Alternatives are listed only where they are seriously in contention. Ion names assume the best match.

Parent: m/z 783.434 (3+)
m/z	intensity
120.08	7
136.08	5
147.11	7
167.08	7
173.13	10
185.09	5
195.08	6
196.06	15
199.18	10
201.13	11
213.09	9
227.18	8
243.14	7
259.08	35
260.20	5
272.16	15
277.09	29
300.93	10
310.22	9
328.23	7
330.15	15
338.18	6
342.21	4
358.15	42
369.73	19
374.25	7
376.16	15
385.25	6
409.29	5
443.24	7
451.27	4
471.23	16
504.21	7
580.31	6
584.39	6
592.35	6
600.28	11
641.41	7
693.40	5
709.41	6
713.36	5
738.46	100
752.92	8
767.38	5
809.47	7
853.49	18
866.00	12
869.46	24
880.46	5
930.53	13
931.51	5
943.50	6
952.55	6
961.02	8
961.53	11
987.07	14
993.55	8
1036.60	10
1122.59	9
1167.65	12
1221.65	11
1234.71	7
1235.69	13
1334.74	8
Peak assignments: 147.11 (y1 +K), 260.20 (y2 +I), 374.25 (y3 +N), 584.39 (y5 +PI), 738.46 (y7 +PG), 369.73 (y7^2), 853.49 (y8 +D), 952.55 (y9 +V), 1167.65 (y11 +SQ), 709.41 (y13^2 +HL), 752.92 (y14^2 +S), 809.47 (y15^2 +I), 866.00 (y16^2 +L), 930.53 (y17^2 +E), 987.07 (y18^2 +L), 1036.60 (y19^2 +V), 277.09 (b2 +EM(ox)), 376.16 (b3 +V), 213.09 (b2-CH4SO), 259.08 (b2-H2O), 358.15 (b3-H2O), 471.23 (b4-H2O), 600.28 (b5-H2O), 713.36 (b6-H2O), 173.13 (int(IS-CO)), 199.18 (int(LI-CO)), 201.13 (int(IS)), 227.18 (int(LI)), 243.14 (int(LE)), 338.18 (int(ISH)), 342.21 (int(VLE)), 451.27 (int(LISH)), 592.35 (int(PGPINI))
Putative peptide: EM(ox)VLELISHLSQVDPGPINIK (secure)
Mods: oxidation on M2
Calculated mass: 2347.2457 Da
Matched intensity: 65%
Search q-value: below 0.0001

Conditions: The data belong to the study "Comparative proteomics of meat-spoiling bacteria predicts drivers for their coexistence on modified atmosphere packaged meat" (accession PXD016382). Recorded for this sample: material: bacterial cells; medium: meat simulation medium; time: exponential growth phase. The proteins were cleaved with trypsin. Acquisition details: instrument Q Exactive HF-X, fragmentation HCD.